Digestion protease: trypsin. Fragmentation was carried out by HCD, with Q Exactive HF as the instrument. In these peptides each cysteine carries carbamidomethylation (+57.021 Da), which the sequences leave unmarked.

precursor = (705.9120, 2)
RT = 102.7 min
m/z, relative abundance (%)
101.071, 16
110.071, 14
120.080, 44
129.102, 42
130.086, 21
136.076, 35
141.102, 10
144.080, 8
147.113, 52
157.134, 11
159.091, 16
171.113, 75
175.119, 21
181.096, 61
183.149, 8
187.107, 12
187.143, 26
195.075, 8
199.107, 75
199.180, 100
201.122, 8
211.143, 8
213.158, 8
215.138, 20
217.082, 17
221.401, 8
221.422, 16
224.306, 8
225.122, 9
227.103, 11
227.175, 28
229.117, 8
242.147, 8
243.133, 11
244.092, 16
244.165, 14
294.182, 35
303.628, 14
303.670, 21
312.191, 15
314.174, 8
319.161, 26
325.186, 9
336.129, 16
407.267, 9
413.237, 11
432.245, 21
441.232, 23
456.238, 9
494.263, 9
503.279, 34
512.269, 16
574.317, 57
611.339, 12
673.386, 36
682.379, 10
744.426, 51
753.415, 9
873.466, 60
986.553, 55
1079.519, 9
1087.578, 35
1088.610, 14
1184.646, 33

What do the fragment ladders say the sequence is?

For precursor m/z 705.9120 and charge 2+: neutral mass 1409.809 Da.

The y series is read from the C-terminus and starts from water plus a proton (19.018):
y1 147.113: +128.095 = K
y3 319.161: +172.048 = tentatively D + G, order unknown
y4 432.245: +113.084 = L/I
y5 503.279: +71.034 = A
y6 574.317: +71.038 = A
y7 673.386: +99.069 = V
y8 744.426: +71.040 = A
y9 873.466: +129.040 = E
y10 986.553: +113.087 = L/I
y12 1184.646: +198.093 = tentatively P + T, order unknown
From the end of the y ladder to the whole peptide (MH+): 226.17 = possibly L/I + L/I

That gives [226.17 Da][198.093 Da]LEAVAAL[172.048 Da]K; these steps do not settle the rest. Read L as L or I.

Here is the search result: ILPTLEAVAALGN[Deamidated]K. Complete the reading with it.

The gap of 226.17 is IL, calculated 226.168.
The gap of 198.093 is PT, calculated 198.100.
The gap of 172.048 is GN[Deamidated], calculated 172.048.
Total: 1409.813 Da calculated, 1409.809 Da from the precursor.

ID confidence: 98%
Fragment annotation: y1-H2O = 129.10; y1-NH3 = 130.09; y1 = 147.11; int AV = 171.11; int PT-H2O = 181.10; int LP-CO = 183.15; int TL-CO = 187.14; int PT = 199.11; a2 = 199.18; int LP = 211.14; int TL = 215.14; int LE-H2O = 225.12; b2 = 227.18; int AVA = 242.15; int LE = 243.13; int LPT-H2O = 294.18; int LPT = 312.19; y3 = 319.16; b4-H2O = 407.27; int LEAV = 413.24; y4 = 432.25; int PTLE = 441.23; y5 = 503.28; int PTLEA = 512.27; y6 = 574.32; int PTLEAV = 611.34; y7 = 673.39; y8 = 744.43; y9 = 873.47; y10 = 986.55; y12 = 1184.65